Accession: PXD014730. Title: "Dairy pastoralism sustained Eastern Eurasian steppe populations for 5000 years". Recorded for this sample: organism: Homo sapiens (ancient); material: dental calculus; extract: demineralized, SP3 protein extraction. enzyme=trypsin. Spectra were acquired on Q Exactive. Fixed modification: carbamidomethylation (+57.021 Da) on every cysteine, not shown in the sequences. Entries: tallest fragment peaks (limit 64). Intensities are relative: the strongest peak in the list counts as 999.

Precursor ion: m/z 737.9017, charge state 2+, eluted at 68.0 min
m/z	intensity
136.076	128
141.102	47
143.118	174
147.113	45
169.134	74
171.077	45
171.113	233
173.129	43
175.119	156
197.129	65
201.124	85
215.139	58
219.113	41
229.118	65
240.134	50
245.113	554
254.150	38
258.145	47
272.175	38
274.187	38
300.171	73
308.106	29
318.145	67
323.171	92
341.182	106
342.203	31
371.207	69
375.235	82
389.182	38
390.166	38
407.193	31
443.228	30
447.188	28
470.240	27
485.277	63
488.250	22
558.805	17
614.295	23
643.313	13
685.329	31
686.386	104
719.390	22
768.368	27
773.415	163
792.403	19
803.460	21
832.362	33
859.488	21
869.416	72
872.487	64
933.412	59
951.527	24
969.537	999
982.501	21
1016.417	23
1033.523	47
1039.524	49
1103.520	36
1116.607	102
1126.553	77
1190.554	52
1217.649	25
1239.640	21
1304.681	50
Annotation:
- y9, 969.537
- b2, 171.113
- a2, 143.118
- y7, 773.415
- y1, 175.119
- b4-H2O, 341.182
- y6, 686.386
- y10, 1116.607
- internal-LS, 201.124
- y3, 375.235
- internal-PV-CO, 169.134
- internal-PV, 197.129
- internal-DL, 229.118
- y8, 872.487
- y9++, 485.277
- b3-H2O, 240.134
- y12, 1304.681
- b3, 258.145
- internal-LS-CO, 173.129
- y11, 1217.649
- y9-H2O, 951.527
- b5-H2O, 488.250
- y10++, 558.805
Leading candidate: AVSTFPVSPVDLSR
Match confidence: 99%
Modifications: none | Formula: C66H107N17O21 | Theoretical neutral mass: 1473.7827 Da | Intensity explained: 56% | Backbone bonds with an ion: 9 of 13 | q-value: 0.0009 | Measured neutral mass: 1473.789 Da | Order not fixed by the main ion series: A1-V2, P9-D11, L12-S13